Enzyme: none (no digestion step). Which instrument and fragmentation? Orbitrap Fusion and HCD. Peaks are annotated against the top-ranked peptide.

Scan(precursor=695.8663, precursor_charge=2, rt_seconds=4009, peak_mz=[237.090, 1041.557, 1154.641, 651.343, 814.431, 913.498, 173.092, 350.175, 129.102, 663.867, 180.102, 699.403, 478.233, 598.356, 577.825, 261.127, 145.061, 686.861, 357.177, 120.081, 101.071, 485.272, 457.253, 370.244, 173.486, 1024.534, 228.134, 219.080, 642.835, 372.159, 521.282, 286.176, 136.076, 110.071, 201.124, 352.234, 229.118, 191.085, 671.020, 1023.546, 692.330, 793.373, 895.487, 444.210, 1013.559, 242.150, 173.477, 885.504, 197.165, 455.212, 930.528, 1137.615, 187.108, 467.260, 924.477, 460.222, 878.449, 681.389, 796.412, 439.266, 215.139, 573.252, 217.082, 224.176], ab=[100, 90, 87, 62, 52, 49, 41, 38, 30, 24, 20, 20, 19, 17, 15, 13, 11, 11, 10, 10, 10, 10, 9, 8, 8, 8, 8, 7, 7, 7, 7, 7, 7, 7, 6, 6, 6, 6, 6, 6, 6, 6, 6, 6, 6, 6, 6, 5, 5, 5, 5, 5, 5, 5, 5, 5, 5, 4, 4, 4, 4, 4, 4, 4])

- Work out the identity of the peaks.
  237.090 [y2]; 350.175 [y3]; 478.233 [y4]; 692.330 [y6]; 793.373 [y7]; 370.244 [b3]; 485.272 [b4]; 598.356 [b5]; 699.403 [b6]; 814.431 [b7]; 913.498 [b8]; 457.253 [b8++]; 1041.557 [b9]; 521.282 [b9++]; 1154.641 [b10]; 577.825 [b10++]; 651.343 [b11++]; 173.092 [y2-CH4SO]; 219.080 [y2-H2O]; 286.176 [y3-CH4SO]; 460.222 [y4-H2O]; 224.176 [b2-H2O]; 352.234 [b3-H2O]; 467.260 [b4-H2O]; 681.389 [b6-H2O]; 796.412 [b7-H2O]; 895.487 [b8-H2O]; 1023.546 [b9-H2O]; 1024.534 [b9-NH3]; 1137.615 [b10-NH3]; 642.835 [b11-NH3++]; 885.504 [a8]; 1013.559 [a9]; 663.867 [prec-CH4SO++]; 686.861 [prec-H2O++]; 201.124 [int(DL-CO)]; 215.139 [int(LT)]; 217.082 [int(TD)]; 228.134 [int(VQ)]; 229.118 [int(DL)]; 242.150 [int(LQ)]; 261.127 [int(IM[Oxidation])]; 357.177 [int(LQD)]; 444.210 [int(TDVQ)]; 101.071 [immonium Q]

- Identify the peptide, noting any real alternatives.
  KLQDLTDVQIM[Oxidation]A (0.99)